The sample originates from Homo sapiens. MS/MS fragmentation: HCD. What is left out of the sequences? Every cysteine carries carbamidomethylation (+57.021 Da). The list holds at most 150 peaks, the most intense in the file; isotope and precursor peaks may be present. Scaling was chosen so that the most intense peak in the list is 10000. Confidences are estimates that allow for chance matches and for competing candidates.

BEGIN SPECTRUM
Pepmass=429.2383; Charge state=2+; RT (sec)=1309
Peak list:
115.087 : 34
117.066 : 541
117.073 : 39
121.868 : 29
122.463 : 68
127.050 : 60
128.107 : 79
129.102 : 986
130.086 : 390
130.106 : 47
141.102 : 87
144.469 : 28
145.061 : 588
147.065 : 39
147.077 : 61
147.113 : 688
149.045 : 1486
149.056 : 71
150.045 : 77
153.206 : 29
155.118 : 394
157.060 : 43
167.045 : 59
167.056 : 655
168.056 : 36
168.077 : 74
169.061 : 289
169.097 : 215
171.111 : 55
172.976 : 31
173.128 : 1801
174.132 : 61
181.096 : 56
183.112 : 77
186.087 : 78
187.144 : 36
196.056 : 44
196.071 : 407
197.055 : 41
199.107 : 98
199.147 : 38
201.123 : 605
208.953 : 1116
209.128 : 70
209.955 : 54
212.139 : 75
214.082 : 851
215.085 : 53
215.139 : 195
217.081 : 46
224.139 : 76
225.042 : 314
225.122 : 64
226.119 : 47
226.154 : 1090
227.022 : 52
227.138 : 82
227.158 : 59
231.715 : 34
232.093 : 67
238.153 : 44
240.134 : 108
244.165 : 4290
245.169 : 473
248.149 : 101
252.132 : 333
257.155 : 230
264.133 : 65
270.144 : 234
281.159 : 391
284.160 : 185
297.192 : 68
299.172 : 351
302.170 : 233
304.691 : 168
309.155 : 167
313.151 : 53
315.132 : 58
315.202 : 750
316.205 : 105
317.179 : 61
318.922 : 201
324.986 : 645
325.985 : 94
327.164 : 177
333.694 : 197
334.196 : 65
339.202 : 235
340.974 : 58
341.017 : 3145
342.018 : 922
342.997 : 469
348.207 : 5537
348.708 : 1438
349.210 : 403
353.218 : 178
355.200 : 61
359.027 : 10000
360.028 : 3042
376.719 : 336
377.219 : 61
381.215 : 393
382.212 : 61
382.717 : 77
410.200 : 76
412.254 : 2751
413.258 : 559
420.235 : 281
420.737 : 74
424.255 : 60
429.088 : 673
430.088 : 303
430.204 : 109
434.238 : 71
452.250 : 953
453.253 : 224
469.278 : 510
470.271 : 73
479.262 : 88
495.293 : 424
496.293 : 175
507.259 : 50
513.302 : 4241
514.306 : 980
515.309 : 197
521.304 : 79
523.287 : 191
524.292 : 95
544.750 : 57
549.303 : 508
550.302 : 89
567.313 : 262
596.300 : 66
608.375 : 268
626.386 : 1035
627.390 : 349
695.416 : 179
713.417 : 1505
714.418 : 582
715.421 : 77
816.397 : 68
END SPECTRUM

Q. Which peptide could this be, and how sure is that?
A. GSSITPAPK, 0.99

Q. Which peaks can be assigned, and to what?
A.
ion	m/z
a2	117.066
b2-H2O	127.050
y1-H2O	129.102
y1-NH3	130.086
y1-H2O 13C	130.106
int(PA-CO)	141.102
b2	145.061
y1	147.113
int(PA)	169.097
int(TP-CO)	171.111
int(SI-CO)	173.128
int(SI-CO) 13C	174.132
int(TP-H2O)	181.096
int(SI-H2O)	183.112
int(IT-CO)	187.144
int(TP)	199.107
int(SI)	201.123
b3-H2O	214.082
b3-H2O 13C	215.085
int(IT)	215.139
y2-H2O	226.154
y2-NH3	227.138
y2-H2O 13C	227.158
b3	232.093
y2	244.165
y2 13C	245.169
y5-H2O^2	248.149
int(TPA-H2O)	252.132
y5^2	257.155
int(TPA)	270.144
int(SIT-H2O)	284.160
y3-H2O	297.192
int(SIT)	302.170
y6-H2O^2	304.691
y3	315.202
y3 13C	316.205
b4-H2O	327.164
y7-H2O^2	348.207
y7-H2O^2 13C	348.708
y7-H2O^2 13C2	349.210
y4	412.254
y4 13C	413.258
precursor-H2O^2	420.235
precursor-H2O^2 13C	420.737
y5-H2O	495.293
y5-H2O 13C	496.293
y5	513.302
y5 13C	514.306
y5 13C2	515.309
b7-H2O	596.300
y6-H2O	608.375
y6	626.386
y6 13C	627.390
y7	713.417
y7 13C	714.418
y7 13C2	715.421

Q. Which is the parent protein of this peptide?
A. AT-rich interactive domain-containing protein 3A (ARID3A, Q99856), residues 388 to 396.

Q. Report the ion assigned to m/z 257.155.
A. The annotation at m/z 257.155 is y5^2, which stands for the last 5 residues (TPAPK), charge 2+.

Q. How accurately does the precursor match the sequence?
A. The error is -3.9 ppm, given a calculated m/z of 429.2400.